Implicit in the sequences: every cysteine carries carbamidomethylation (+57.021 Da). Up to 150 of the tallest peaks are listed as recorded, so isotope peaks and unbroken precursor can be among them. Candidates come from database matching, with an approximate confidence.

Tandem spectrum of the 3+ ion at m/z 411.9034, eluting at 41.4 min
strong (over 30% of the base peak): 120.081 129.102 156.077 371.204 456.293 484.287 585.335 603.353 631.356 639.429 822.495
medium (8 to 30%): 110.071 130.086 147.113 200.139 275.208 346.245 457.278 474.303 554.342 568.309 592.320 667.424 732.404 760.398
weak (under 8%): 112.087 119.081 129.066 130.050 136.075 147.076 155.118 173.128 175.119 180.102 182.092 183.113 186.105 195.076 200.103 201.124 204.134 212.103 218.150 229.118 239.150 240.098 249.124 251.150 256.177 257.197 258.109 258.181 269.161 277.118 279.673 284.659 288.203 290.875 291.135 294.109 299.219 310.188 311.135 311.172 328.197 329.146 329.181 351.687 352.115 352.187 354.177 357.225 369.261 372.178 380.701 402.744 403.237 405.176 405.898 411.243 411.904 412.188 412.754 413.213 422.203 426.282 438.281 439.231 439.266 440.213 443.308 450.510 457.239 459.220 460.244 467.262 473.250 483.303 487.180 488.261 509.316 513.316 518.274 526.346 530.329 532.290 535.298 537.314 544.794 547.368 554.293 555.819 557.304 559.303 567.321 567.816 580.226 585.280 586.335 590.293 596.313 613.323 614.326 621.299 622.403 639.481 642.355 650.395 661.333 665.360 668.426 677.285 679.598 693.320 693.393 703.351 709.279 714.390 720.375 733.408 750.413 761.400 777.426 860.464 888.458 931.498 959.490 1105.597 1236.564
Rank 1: VRDLFEQAKK
Confidence: 0.99
Chemical formula: C55H92N16O16; Calculated mass: 1232.6877 Da; Explained intensity: 61%; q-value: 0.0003; Measured neutral mass: 1232.688 Da; Stretches of unproven order: none
Peaks accounted for: 147.113: y1, 275.208: y2, 346.245: y3, 474.303: y4, 750.413: y6, 567.816: y9²⁺, 256.177: b2, 371.204: b3, 186.105: b3²⁺, 484.287: b4, 631.356: b5, 760.398: b6, 380.701: b6²⁺, 888.458: b7, 959.490: b8, 129.102: y1-H2O, 130.086: y1-NH3, 257.197: y2-H2O, 258.181: y2-NH3, 456.293: y4-H2O, 457.278: y4-NH3, 585.335: y5-H2O, 732.404: y6-H2O, 559.303: y9-NH3²⁺, 239.150: b2-NH3, 120.081: b2-NH3²⁺, 354.177: b3-NH3, 467.262: b4-NH3, 535.298: b9-H2O²⁺, 860.464: a7, 931.498: a8, 405.898: precursor-H2O³⁺, 411.904: precursor³⁺, 200.103: internal QA, 200.139: internal AK, 201.124: internal DL-CO, 229.118: internal DL, 240.098: internal EQ-H2O, 249.124: internal FE-CO, 258.109: internal EQ, 277.118: internal FE, 311.135: internal EQA-H2O, 328.197: internal QAK, 329.146: internal EQA, 405.176: internal FEQ, 457.239: internal EQAK, 532.290: internal RDLF, 112.087: immonium R-NH3, 586.335: y5-H2O+i, 733.408: y6-H2O+i, 761.400: b6+i

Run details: Digestion: trypsin. Instrument of acquisition: Orbitrap Exploris 480.